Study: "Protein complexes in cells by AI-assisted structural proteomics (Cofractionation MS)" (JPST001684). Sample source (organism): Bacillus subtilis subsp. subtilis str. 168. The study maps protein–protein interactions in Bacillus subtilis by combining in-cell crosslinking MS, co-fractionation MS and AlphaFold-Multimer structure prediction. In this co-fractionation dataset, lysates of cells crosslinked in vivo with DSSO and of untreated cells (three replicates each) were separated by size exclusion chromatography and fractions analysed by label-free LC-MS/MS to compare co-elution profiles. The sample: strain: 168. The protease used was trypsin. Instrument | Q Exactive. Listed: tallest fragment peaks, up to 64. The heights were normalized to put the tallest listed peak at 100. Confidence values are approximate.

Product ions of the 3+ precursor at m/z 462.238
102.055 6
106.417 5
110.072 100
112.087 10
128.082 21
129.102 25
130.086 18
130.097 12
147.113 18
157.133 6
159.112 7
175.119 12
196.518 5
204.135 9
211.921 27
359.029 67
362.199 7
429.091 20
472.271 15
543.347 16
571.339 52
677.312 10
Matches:
1. RMIAVHAEDASGK, 99%
Elemental formula: C57H97N19O19S
Monoisotopic mass: 1383.6929 Da
Bond coverage: 5 of 12
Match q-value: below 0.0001
Taxon: Bacillus subtilis
Order taken from the database: R1-A4, A7-S11
Annotated peaks: 102.06: imm E; 110.07: imm H; 112.09: imm R-NH3; 129.10: y1-H2O; 130.09: y1-NH3; 147.11: y1; 204.14: y2; 472.27: b4; 543.35: a5; 571.34: b5; 677.31: y7